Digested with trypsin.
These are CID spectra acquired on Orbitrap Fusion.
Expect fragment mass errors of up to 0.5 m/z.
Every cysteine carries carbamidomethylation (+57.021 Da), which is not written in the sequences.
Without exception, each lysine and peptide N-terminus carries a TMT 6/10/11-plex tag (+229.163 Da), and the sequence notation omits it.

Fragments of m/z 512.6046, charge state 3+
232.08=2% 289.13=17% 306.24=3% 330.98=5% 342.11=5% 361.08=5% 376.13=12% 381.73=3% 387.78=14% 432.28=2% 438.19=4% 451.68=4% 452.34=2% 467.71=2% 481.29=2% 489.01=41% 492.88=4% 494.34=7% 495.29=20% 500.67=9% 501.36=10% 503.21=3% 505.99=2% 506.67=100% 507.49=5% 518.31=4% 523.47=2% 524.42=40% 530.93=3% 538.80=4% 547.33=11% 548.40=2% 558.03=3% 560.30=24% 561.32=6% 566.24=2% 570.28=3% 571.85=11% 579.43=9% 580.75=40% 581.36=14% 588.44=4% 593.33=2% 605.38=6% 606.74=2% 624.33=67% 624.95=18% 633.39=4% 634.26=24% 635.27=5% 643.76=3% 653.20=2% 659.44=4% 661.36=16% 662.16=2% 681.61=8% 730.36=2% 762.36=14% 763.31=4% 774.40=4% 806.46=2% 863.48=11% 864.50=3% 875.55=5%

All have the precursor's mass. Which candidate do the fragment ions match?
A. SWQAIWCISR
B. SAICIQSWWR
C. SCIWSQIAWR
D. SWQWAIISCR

Option: B; peptide: SAICIQSWWR. The matched b and y ions number 2 for A, 12 for B, 3 for C and 1 for D.

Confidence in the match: confident
Peak identities: a1 289.13 | y5++ 381.73 | b5++ 387.78 | y6++ 438.19 | b7++ 495.29 | b3 501.36 | p-H2O+++ 506.67 | y7++ 518.31 | y3 547.33 | y3 13C 548.40 | b8-H2O++ 579.43 | y4 634.26 | y4 13C 635.27 | b4 661.36 | b9++ 681.61 | y5 762.36 | y5 13C 763.31 | b5 774.40 | y6 875.55